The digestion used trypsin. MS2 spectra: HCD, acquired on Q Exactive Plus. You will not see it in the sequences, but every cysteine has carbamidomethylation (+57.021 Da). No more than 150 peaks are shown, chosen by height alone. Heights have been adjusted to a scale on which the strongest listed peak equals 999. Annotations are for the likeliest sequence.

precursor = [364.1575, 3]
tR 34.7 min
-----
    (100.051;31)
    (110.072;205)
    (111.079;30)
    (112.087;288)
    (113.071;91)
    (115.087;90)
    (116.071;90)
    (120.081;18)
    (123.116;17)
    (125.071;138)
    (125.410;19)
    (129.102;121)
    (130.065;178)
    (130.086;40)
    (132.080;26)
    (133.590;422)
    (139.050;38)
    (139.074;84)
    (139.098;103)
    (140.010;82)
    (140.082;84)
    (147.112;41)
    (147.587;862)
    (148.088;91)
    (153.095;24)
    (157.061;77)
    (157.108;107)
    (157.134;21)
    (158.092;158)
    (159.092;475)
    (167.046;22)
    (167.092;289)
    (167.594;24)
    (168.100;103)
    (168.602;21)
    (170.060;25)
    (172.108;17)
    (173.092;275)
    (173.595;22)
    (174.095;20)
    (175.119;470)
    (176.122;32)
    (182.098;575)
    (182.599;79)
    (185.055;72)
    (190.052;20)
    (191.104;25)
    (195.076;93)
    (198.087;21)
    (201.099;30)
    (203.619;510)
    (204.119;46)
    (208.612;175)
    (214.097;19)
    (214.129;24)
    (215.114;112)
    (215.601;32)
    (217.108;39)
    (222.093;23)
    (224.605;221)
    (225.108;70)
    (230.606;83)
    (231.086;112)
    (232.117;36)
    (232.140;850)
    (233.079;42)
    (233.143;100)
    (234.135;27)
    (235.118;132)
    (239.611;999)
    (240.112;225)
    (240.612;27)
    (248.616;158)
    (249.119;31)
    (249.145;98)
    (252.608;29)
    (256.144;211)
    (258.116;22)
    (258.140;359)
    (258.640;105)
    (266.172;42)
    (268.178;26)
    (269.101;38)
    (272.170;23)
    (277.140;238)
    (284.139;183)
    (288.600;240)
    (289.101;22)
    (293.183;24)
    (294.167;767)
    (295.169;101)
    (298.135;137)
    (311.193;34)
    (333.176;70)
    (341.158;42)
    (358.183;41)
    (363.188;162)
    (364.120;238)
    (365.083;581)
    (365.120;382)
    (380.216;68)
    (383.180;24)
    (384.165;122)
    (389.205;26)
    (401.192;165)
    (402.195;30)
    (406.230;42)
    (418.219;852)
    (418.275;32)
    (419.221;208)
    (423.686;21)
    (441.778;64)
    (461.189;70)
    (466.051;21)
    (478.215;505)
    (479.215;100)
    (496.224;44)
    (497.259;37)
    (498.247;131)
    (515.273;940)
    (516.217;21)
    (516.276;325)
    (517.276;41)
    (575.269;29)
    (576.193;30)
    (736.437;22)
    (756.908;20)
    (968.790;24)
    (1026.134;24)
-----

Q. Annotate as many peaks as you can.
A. immonium H at 110.07; immonium R-NH3 at 112.09; b(2)-NH3++ at 139.07; b(2)++ at 147.59; b(2)++ 13C at 148.09; y(1)-H2O at 157.11; y(1)-NH3 at 158.09; immonium W at 159.09; y(1) at 175.12; y(1) 13C at 176.12; b(3)-H3PO4++ at 182.10; b(3)-H3PO4++ 13C at 182.60; y(3)-NH3++ at 201.10; y(2)-H2O at 214.13; y(2)-NH3 at 215.11; b(3)++ at 231.09; y(2) at 232.14; y(2) 13C at 233.14; b(4)-H3PO4++ at 239.61; b(4)-H3PO4++ 13C at 240.11; b(4)-H3PO4++ 13C2 at 240.61; internal-PW-CO at 256.14; y(4)++ at 258.14; y(4)++ 13C at 258.64; a(2) at 266.17; b(2)-NH3 at 277.14; internal-PW at 284.14; b(4)++ at 288.60; b(4)++ 13C at 289.10; b(2) at 294.17; b(2) 13C at 295.17; internal-PWG at 341.16; y(3)-NH3 at 401.19; y(3)-NH3 13C at 402.20; y(3) at 418.22; y(3) 13C at 419.22; b(4)-H3PO4 at 478.22; b(4)-H3PO4 13C at 479.22; y(4)-H2O at 497.26; y(4)-NH3 at 498.25; y(4) at 515.27; y(4) 13C at 516.28; y(4) 13C2 at 517.28; b(5)-H3PO4 at 575.27; b(4) at 576.19

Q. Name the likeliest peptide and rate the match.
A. RHS(+79.97)DPWGR
Probability: 99%